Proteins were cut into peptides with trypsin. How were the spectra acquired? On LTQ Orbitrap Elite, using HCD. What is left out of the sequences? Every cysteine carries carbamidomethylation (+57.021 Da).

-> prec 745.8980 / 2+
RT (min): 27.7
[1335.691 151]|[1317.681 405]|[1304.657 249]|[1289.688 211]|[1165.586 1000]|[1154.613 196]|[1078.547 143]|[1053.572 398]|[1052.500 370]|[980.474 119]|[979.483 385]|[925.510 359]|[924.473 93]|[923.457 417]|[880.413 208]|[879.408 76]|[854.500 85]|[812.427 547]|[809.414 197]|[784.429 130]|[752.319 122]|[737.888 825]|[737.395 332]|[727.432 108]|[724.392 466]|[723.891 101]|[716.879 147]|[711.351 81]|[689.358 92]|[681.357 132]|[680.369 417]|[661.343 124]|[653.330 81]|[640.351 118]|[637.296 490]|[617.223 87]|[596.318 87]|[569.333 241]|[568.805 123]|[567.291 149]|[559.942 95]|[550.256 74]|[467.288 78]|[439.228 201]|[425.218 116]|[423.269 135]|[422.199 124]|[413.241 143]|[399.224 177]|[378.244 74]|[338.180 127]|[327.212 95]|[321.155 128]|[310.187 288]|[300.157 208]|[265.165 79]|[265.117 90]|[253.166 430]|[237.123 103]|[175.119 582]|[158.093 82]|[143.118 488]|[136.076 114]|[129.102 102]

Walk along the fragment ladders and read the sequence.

The precursor at m/z 745.8980, charge 2+, has a neutral mass of 1489.781 Da.

The y ladder begins at 19.018 (water plus a proton) and is read from the C-terminus:
y1 175.119: +156.101 = R
y2 338.180: +163.061 = Y
y3 425.218: +87.038 = S
y5 637.296: +212.078 = a gap consistent with D + P
y6 752.319: +115.023 = D
y7 880.413: +128.094 = K
y8 979.483: +99.070 = V
y9 1078.547: +99.064 = V
MH+ - last y ion: 412.24 = a gap, not read here

Reading from the N-terminal end, the b series starts at a proton (1.007):
b? 300.157: +299.150 = a gap consistent with L/I + W
b? 413.241: +113.084 = L/I
b? 854.500: +441.259 = a gap, not read here

What the steps support is [gap 299.150]LVVKD[gap 212.078]SYR; they leave the rest open. L stands for leucine or isoleucine, which have the same mass.

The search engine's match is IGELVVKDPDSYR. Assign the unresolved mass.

- IGE: calculated 299.148, observed 299.150
- PD: calculated 212.080, observed 212.078
Total: 1489.778 Da calculated, 1489.781 Da from the precursor.

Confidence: 99%
Explained peaks:
| m/z | ion |
|---|---|
| 175.119 | y1 |
| 338.180 | y2 |
| 425.218 | y3 |
| 637.296 | y5 |
| 752.319 | y6 |
| 880.413 | y7 |
| 979.483 | y8 |
| 1078.547 | y9 |
| 596.318 | y10^2 |
| 689.358 | y12^2 |
| 300.157 | b3 |
| 413.241 | b4 |
| 854.500 | b8 |
| 158.093 | y1-17 |
| 321.155 | y2-17 |
| 568.805 | b11-17^2 |
| 143.118 | a2 |
| 737.395 | parent-17^2 |
| 399.224 | internal-GELV |
| 136.076 | imm(Y) |